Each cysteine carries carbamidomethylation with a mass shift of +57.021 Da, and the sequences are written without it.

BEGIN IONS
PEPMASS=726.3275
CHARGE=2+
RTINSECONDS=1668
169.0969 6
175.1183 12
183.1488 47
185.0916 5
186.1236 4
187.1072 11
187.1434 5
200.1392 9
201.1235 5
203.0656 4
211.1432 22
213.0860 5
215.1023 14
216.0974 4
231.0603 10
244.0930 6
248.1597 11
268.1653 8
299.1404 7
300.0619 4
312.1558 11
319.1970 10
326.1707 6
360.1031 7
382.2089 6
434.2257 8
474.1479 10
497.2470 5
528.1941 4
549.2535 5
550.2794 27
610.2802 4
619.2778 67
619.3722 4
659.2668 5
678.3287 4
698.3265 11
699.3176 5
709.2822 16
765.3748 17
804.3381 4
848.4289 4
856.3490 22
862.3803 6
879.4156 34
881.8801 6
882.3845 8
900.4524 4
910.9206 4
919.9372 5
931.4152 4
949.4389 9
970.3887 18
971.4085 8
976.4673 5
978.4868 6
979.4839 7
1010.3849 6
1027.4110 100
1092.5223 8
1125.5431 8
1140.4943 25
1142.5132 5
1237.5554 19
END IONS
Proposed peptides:
1) VDPLGNFCDDATK | 0.99
Modified residues: only the fixed ones
Precursor error: +0.4 ppm
Explained intensity: 61%
Protein match: Cysteine-rich repeat secretory protein 55-like (LOC107827691, A0A1S4DAB9)
Location: 22-34
Fragment annotation: 183.1488 -> int. PL-CO, 185.0916 -> int. DP-CO, 187.1072 -> a2, 203.0656 -> int. DD-CO, 211.1432 -> int. PL, 213.0860 -> int. DP, 215.1023 -> b2, 231.0603 -> int. DD, 248.1597 -> y2, 268.1653 -> int. PLG, 312.1558 -> b3, 319.1970 -> y3, 326.1707 -> int. DPL, 382.2089 -> int. PLGN, 434.2257 -> y4, 549.2535 -> y5, 610.2802 -> y11-H2O++, 619.2778 -> y11++, 709.2822 -> y6, 856.3490 -> y7, 970.3887 -> y8, 1010.3849 -> y9-NH3, 1027.4110 -> y9, 1140.4943 -> y10, 1237.5554 -> y11

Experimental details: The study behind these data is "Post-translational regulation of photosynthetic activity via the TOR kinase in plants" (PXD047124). Biological source: Nicotiana benthamiana. Sample conditions: material: leaf. Peptides were generated by digestion with trypsin. Fragmentation: HCD; instrument: Q Exactive.